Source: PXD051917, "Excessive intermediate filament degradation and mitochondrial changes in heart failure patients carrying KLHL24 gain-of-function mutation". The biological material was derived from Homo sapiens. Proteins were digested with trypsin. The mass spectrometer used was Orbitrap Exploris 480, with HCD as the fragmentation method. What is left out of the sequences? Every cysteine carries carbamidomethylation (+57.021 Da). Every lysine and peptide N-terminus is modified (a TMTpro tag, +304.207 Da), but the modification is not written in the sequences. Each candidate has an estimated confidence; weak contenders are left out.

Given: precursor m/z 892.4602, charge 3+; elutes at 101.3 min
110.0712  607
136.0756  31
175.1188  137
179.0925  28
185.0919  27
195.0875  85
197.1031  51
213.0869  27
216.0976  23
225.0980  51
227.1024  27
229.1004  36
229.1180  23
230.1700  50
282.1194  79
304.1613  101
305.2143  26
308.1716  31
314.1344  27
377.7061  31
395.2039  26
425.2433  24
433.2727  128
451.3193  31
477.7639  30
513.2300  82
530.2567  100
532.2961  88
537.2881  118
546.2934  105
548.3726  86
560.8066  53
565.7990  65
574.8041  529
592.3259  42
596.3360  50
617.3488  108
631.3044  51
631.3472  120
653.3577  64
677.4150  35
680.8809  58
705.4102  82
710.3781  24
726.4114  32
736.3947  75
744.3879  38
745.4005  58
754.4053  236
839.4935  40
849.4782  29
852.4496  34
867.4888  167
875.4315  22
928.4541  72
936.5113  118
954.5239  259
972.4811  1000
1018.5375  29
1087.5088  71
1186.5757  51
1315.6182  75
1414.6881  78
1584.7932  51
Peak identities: 175.1188 y1+, 304.1613 y2+, 530.2567 y4+, 631.3044 y5+, 744.3879 y6+, 875.4315 y7+, 972.4811 y8+, 1087.5088 y9+, 1186.5757 y10+, 1315.6182 y11+, 1414.6881 y12+, 1584.7932 y14+, 433.2727 b1+, 596.3360 b2+, 653.3577 b3+, 754.4053 b4+, 867.4888 b5+, 954.5239 b6+, 546.2934 b7++, 574.8041 b8++, 631.3472 b9++, 680.8809 b10++, 745.4005 b11++, 852.4496 b13++, 513.2300 y4-NH3+, 736.3947 b4-H2O+, 849.4782 b5-H2O+, 936.5113 b6-H2O+, 537.2881 b7-H2O++, 565.7990 b8-H2O++, 726.4114 a4+, 839.4935 a5+, 185.0919 int. DP-CO, 195.0875 int. HG, 197.1031 int. SH-CO, 213.0869 int. DP, 225.0980 int. SH, 227.1024 int. PE, 229.1004 int. PM, 229.1180 int. VE, 282.1194 int. SHG, 308.1716 int. HGI, 395.2039 int. ISHG, 110.0712 H immonium, 136.0756 Y immonium, 305.2143 intact tag
Possible sequences: {"QYGTISHGIVEVDPMLTPEER": 0.99}
Matched intensity: 86% | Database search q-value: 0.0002 | Source protein: Amyloid beta precursor like protein 2 (APLP2, Q06481)